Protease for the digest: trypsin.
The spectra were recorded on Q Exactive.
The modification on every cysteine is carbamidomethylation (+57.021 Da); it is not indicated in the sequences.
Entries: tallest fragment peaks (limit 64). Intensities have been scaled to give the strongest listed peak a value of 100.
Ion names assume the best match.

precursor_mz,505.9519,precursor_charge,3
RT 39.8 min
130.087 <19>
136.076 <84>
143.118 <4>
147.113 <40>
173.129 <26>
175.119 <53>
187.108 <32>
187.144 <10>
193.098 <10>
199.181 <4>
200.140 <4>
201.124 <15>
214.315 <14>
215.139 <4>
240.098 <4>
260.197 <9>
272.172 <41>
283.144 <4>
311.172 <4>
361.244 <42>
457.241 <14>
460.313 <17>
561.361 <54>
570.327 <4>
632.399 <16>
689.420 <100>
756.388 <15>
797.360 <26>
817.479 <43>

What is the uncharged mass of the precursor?
1514.834 Da = 3 × (m/z − 1.00728).

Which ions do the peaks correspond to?
147.11 = y1 +K, 260.20 = y2 +L, 361.24 = y3 +T, 460.31 = y4 +V, 561.36 = y5 +T, 632.40 = y6 +A, 689.42 = y7 +G, 200.14 = b2 +AK, 756.39 = b7, 130.09 = y1-NH3, 173.13 = internal-TV-CO, 187.14 = internal-TL-CO, 201.12 = internal-TV, 215.14 = internal-TL

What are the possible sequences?
AKAQLEDAGATVTLK [99%]